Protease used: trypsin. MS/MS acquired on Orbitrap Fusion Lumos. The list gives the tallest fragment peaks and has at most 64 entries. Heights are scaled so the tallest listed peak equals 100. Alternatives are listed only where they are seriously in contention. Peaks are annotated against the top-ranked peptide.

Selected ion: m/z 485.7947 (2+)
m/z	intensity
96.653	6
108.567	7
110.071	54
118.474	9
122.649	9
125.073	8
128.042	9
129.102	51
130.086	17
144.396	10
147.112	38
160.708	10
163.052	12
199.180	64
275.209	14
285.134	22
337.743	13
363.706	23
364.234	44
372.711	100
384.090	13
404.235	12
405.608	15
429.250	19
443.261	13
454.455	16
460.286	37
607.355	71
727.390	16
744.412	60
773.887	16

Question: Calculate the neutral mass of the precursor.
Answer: Result 969.575 Da; calc: (m/z − 1.00728) × 2.

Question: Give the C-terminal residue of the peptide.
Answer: It is lysine (K).

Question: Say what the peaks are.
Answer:
mz,ion
147.112,y1 +K
275.209,y2 +K
460.286,y4 +AN
607.355,y5 +F
744.412,y6 +H
372.711,y6++
429.250,y7++ +I
364.234,b3 +IIH
129.102,y1-H2O
130.086,y1-NH3
443.261,y4-NH3
727.390,y6-NH3
199.180,a2
285.134,HF internal
110.071,imm. H

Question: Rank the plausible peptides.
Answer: IIHFANKK
Conf.: very high

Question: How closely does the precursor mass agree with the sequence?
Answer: By calculation the m/z is 485.7953, which means an error of -1.2 ppm.